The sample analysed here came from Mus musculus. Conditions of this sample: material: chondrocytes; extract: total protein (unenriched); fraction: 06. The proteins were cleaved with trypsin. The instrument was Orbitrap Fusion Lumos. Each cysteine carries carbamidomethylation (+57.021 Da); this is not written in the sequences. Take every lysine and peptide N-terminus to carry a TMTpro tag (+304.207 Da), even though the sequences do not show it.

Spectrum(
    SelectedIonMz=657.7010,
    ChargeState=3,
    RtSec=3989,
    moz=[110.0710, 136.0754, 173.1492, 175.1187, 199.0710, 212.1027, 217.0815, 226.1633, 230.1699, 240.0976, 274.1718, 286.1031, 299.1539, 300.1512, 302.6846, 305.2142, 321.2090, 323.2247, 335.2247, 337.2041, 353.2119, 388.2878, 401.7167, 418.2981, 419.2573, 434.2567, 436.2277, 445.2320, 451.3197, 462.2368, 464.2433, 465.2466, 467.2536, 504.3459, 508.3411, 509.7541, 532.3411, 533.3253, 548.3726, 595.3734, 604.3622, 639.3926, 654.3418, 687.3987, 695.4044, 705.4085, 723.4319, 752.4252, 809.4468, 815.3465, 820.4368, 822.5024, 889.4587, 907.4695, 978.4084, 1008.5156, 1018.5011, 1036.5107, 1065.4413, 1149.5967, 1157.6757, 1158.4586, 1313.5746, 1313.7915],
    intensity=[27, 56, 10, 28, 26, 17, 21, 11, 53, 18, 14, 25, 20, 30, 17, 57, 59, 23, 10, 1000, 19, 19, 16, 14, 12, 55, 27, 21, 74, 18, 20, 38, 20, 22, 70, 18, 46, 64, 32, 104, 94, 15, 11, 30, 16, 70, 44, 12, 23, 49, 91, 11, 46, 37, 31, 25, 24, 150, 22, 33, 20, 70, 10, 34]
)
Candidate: EVATN[Deamidated]SELVQSGK (very strong, 99%)
PTMs: deamidation on N5
Formula: C72[13C]14H145N17[15N]4O30
Calculated monoisotopic mass: 1970.0817 Da
Precursor mass error: -0.3 ppm
Intensity explained: 35%
Cleavages seen: 12 of 12
Stretches of unproven order: none
Annotation: [(1036.51, "b7"), (595.37, "y3"), (604.36, "b3"), (820.44, "b5"), (451.32, "y1"), (508.34, "y2"), (705.41, "b4"), (533.33, "b2"), (305.21, "intact tag"), (434.26, "b1"), (889.46, "b6-H2O"), (723.43, "y4"), (907.47, "b6"), (1149.60, "b8"), (687.40, "b4-H2O"), (1008.52, "a7"), (1018.50, "b7-H2O"), (353.21, "y4-H2O++"), (822.50, "y5"), (226.16, "y1++")]